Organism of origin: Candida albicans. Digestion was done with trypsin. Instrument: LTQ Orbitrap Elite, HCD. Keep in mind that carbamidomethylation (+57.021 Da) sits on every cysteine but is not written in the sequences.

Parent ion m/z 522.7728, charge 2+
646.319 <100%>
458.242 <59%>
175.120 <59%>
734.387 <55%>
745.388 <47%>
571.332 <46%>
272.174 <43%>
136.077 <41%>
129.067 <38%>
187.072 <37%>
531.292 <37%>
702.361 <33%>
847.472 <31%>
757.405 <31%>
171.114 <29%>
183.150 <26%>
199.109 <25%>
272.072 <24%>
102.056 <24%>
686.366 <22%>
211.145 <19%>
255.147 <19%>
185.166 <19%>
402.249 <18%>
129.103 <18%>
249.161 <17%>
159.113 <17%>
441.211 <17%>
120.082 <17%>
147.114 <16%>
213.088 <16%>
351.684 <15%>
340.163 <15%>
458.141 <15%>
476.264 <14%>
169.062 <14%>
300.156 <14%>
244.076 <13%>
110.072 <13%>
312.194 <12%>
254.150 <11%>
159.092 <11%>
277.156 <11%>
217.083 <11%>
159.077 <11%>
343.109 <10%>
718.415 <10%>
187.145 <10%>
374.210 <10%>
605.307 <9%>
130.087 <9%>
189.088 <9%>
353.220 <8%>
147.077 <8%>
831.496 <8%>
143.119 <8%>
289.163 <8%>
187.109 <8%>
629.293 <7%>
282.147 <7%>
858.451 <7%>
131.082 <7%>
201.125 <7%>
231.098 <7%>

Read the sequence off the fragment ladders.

The precursor at m/z 522.7728 with charge 2+ has a neutral mass of 1043.531 Da.

The y series goes from the C-terminus, and its starting value is water plus a proton (19.018):
y1 175.120: +156.102 = R
y2 289.163: +114.043 = N
y3 402.249: +113.086 = L/I
y4 531.292: +129.043 = E
y5 646.319: +115.027 = D
y6 745.388: +99.069 = V
MH+ exceeds the last y ion by 299.15, corresponding to perhaps L/I + W (order unknown)

With a proton (1.007) as the starting point, the b ladder from the N-terminus reads:
b? 187.072: +186.065 = perhaps W, or A + D, or E + G (order unknown)
b? 300.156: +113.084 = L/I

These steps get as far as [186.065 Da]LVDELNR, leaving the gaps open. L stands for leucine or isoleucine, which have the same mass.

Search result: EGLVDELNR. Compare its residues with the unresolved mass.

186.065 = EG (calculated 186.064)
Calculated mass 1043.525 Da; observed 1043.531 Da.

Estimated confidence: 99%
Ions assigned: 102.06: a_1, 159.08: a_2, 169.06: b_2-H2O, 175.12: y_1, 187.07: b_2, 282.15: b_3-H2O, 289.16: y_2, 300.16: b_3, 402.25: y_3, 531.29: y_4, 629.29: y_5-NH3, 646.32: y_5, 745.39: y_6
Probably co-isolated: TPLYLPGER, 2+, precursor 523.29. Ions: 199.11: b_2, 312.19: b_3, 458.24: y_4, 734.39: y_6, 847.47: y_7